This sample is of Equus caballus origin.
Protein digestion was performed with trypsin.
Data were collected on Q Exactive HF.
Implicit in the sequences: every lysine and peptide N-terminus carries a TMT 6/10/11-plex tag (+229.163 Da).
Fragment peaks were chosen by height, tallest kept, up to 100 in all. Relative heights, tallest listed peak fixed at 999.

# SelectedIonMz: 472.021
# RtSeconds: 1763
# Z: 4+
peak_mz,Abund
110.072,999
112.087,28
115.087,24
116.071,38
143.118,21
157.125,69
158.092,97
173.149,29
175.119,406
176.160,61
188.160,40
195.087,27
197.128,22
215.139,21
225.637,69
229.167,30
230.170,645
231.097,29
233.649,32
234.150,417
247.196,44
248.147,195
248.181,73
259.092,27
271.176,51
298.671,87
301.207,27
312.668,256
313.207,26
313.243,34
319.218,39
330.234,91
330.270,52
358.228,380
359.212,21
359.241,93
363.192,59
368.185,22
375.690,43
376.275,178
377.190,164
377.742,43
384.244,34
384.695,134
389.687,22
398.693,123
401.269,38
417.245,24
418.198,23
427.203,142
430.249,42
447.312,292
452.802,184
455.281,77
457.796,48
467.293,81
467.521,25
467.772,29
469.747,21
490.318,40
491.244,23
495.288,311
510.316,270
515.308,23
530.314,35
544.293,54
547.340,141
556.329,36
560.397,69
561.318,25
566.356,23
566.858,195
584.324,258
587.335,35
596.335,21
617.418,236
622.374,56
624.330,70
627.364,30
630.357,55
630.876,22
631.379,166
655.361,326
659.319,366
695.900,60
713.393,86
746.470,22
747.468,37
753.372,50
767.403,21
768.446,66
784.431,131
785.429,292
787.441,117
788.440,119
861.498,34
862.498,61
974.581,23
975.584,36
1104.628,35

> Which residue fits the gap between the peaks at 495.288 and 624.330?
The match is glutamate (E): gap 129.042, residue mass 129.043.

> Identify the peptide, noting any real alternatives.
QHEEIDKGNK (confident, 99%)

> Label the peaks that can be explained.
imm(H) at 110.07 | cleaved tag at 230.17 | b2^2 at 248.15 | b3^2 at 312.67 | a1 at 330.23 | b1 at 358.23 | b4-H2O^2 at 368.19 | y1 at 376.28 | b4^2 at 377.19 | y4^2 at 452.80 | a2 at 467.29 | precursor-H2O^4 at 467.52 | precursor-NH3^4 at 467.77 | y2 at 490.32 | b6^2 at 491.24 | b2 at 495.29 | y5^2 at 510.32 | y3-NH3 at 530.31 | y3 at 547.34 | y6^2 at 566.86 | a3 at 596.34 | y7-H2O^2 at 622.37 | b3 at 624.33 | y7^2 at 631.38 | y8^2 at 695.90 | b4 at 753.37
Apparently also in the isolation window: AENDHGIAK, charge 3, m/z 471.60; its peaks: b2 at 430.25 | y2 at 447.31 | b3 at 544.29 | y3 at 560.40 | y4 at 617.42 | b4 at 659.32